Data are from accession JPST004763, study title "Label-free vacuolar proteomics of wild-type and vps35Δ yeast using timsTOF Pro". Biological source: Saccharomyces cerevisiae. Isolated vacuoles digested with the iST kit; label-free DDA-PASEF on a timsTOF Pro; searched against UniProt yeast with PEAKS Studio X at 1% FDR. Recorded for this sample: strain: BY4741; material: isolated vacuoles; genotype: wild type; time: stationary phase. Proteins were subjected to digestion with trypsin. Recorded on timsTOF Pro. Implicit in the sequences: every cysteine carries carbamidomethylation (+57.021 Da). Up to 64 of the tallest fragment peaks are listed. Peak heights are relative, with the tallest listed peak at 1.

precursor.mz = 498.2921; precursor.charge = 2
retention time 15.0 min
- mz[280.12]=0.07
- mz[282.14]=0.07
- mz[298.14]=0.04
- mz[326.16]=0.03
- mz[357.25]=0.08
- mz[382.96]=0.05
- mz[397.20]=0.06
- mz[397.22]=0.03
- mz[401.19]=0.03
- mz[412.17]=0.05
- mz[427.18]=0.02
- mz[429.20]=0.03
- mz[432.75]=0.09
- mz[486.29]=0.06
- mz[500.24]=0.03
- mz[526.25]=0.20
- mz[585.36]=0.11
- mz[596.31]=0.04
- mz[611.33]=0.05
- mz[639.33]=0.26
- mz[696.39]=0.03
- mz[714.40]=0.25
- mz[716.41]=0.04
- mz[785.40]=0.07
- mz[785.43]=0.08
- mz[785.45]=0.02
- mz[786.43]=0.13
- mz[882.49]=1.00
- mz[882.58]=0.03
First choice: LPAEVEIPK
Match probability: 0.99
Runners-up: -
PTMs: none
Theoretical neutral mass: 994.5699 Da
Precursor mass error: -0.3 ppm
Intensity explained: 69%
Cleavages seen: 6 of 8
Protein match: Stationary phase protein 4 (SPG4, Q04438)
Stretches of unproven order: I7-K9
What each peak is: [(298.14, "PAE internal"), (357.25, "y3"), (429.20, "AEVE internal"), (486.29, "y4"), (526.25, "PAEVE internal"), (585.36, "y5"), (639.33, "b6"), (696.39, "y6-H2O"), (714.40, "y6"), (785.45, "y7"), (882.49, "y8")]